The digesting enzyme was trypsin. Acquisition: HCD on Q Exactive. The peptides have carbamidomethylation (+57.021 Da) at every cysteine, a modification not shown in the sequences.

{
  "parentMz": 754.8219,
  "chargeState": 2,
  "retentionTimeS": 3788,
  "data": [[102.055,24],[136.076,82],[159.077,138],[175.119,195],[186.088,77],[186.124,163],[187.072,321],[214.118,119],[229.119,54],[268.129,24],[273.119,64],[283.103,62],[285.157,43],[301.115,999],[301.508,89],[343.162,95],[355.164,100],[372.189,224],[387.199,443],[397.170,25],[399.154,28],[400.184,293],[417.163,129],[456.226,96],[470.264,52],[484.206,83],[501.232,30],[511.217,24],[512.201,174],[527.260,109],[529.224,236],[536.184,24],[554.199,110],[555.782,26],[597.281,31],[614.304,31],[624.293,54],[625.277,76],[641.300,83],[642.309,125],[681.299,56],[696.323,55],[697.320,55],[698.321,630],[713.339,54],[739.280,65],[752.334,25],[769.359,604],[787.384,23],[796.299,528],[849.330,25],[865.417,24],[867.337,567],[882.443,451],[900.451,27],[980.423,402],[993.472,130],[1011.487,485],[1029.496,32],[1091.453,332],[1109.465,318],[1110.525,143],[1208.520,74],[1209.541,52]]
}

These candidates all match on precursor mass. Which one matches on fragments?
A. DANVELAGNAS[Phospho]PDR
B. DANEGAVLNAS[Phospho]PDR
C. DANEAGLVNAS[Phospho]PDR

A

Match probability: 0.99
Peak labels: Imm-E (102.055); a2 (159.077); y1 (175.119); internal-AN (186.088); internal-NV-28 (186.124); b2 (187.072); internal-NV (214.118); internal-VE (229.119); a3 (273.119); b3-18 (283.103); internal-ANV (285.157); b3 (301.115); internal-NVE (343.162); a4 (372.189); y3 (387.199); b4 (400.184); y4-98 (456.226); a5 (501.232); b5-18 (511.217); b5-17 (512.201); y5-98 (527.260); b5 (529.224); y4-18 (536.184); y4 (554.199); y11-98^2 (555.782); b6-18 (624.293); b6-17 (625.277); y6-98 (641.300); b6 (642.309); b7-17 (696.323); y13^2 (697.320); y7-98 (698.321); b7 (713.339); y6 (739.280); y8-98 (769.359); y7 (796.299); y8-18 (849.330); y8 (867.337); y9-98 (882.443); y9 (980.423); y10-98 (1011.487); y10-18 (1091.453); y10 (1109.465); y11 (1208.520)